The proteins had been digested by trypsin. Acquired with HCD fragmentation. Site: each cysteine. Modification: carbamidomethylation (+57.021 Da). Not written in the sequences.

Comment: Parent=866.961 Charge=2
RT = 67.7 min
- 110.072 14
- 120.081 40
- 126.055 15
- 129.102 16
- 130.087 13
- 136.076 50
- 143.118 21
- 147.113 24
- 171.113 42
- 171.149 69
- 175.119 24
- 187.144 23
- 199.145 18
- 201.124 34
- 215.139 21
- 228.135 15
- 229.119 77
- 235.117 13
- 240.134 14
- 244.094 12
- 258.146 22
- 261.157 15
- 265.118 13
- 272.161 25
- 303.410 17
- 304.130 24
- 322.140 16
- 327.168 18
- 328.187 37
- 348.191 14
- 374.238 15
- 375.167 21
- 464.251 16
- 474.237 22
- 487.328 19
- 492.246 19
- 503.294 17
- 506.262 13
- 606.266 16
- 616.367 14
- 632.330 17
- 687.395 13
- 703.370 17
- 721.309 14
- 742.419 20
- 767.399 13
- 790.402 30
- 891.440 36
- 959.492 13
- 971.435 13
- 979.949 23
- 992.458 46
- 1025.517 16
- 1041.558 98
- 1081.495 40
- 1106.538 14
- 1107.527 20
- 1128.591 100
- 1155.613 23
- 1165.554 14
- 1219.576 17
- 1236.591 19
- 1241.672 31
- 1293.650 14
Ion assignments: y1 +K (147.11), y3 +NL (374.24), y4 +L (487.33), y5 +E (616.37), y9 (1041.56), y10 +S (1128.59), y11 +I (1241.67), b2 +VA (171.11), b3 +S (258.15), b5 +SF (492.25), y1-H2O (129.10), y1-NH3 (130.09), b3-H2O (240.13), b4-H2O (327.17), b5-H2O (474.24), a2 (143.12), a5 (464.25), internal-SSF-H2O (304.13), internal-SSF (322.14), internal-SFI (348.19), imm(F) (120.08)
Best match: VASSFISPEQAELNLK 99%
Monoisotopic mass: 1731.9043 Da; Share of listed intensity explained: 38%; Backbone bonds with an ion: 9 of 15; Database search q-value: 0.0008; Precursor neutral mass: 1731.907 Da; Stretches of unproven order: V1-A2, S4-F5, P8-A11, N14-L15